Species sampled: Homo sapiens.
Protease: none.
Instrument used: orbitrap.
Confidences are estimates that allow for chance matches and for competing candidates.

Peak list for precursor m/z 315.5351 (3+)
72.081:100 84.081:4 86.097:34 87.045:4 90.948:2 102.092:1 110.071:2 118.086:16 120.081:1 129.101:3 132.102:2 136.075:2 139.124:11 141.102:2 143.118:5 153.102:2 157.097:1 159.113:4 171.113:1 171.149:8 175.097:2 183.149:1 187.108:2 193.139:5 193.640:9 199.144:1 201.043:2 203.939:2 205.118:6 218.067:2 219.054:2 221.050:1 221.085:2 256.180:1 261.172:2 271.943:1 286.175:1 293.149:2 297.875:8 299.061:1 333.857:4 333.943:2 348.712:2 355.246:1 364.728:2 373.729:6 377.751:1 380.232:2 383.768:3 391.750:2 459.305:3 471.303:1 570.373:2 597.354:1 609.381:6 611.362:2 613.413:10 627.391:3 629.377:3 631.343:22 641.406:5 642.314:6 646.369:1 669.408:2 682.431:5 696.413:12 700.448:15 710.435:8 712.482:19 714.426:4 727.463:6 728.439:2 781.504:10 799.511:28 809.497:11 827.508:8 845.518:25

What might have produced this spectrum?
VVRSKGLSV (prob. 0.99)

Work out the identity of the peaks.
{"72.081": "imm. V", "84.081": "imm. K-17", "86.097": "imm. L/I", "118.086": "y1", "143.118": "internal GL-28", "171.113": "internal GL", "171.149": "a2", "187.108": "y2-18", "199.144": "b2", "205.118": "y2", "355.246": "b3", "364.728": "y7-18^2", "373.729": "y7^2", "471.303": "internal VRSK", "570.373": "b5", "609.381": "b6-18", "627.391": "b6", "728.439": "y7-18", "799.511": "a8", "809.497": "b8-18", "827.508": "b8", "845.518": "y8"}

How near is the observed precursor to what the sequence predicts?
The m/z calculates to 315.5344, so the error is +2.1 ppm.

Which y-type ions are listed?
y1, y2, y7 and y8.